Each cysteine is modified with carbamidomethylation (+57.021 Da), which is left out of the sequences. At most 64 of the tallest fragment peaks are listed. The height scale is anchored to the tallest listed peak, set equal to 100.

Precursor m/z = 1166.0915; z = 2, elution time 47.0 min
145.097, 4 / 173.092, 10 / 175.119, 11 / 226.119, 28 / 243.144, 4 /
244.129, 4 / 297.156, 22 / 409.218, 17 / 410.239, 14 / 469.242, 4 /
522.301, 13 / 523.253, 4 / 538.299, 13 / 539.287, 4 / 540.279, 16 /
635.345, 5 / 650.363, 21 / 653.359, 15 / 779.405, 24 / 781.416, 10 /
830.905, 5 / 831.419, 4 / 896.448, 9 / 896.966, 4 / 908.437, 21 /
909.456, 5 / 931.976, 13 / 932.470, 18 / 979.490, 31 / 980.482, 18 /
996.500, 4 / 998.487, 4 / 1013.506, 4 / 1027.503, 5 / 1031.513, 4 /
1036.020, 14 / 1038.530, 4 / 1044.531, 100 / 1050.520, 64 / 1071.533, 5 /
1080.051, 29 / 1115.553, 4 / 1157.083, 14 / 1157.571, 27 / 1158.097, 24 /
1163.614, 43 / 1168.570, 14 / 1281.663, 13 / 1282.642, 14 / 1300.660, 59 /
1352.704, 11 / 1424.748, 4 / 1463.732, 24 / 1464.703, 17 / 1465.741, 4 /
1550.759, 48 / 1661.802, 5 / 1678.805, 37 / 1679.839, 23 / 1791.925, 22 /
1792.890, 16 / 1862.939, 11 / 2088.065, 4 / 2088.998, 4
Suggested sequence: TAAPQALQSYHLAAEEQLSFR, 99%
PTMs: none
Share of listed intensity explained: 86%
Bond coverage: 18 of 20
Source protein: T-cell surface glycoprotein CD1e, membrane-associated (CD1E, P15812)
Protein positions: 18-38
Protein's organism: Homo sapiens
Matched peaks: 145.097: a2, 173.092: b2, 175.119: y1, 226.119: b3-H2O, 244.129: b3, 297.156: internal APQ, 409.218: y3, 410.239: internal PQAL, 469.242: b5, 522.301: y4, 523.253: b6-NH3, 538.299: internal PQALQ, 540.279: b6, 635.345: b7-H2O, 650.363: y5, 653.359: b7, 779.405: y6, 781.416: b8, 830.905: y14-H2O^2+, 896.448: y15^2+, 908.437: y7, 931.976: y16^2+, 932.470: y16^2+ 13C, 979.490: y8, 996.500: b19-H2O^2+, 1013.506: b10-H2O, 1031.513: b10, 1036.020: y18-NH3^2+, 1044.531: y18^2+, 1050.520: y9, 1071.533: y19-NH3^2+, 1080.051: y19^2+, 1115.553: y20^2+, 1157.083: precursor-H2O^2+, 1157.571: precursor-NH3^2+, 1163.614: y10, 1168.570: b11, 1281.663: b12, 1282.642: y11-H2O, 1300.660: y11, 1352.704: b13, 1463.732: y12, 1550.759: y13, 1661.802: y14-NH3, 1678.805: y14, 1791.925: y15, 1862.939: y16, 2088.065: y18

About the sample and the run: Organism(s): Homo sapiens. Fragmentation was done with HCD.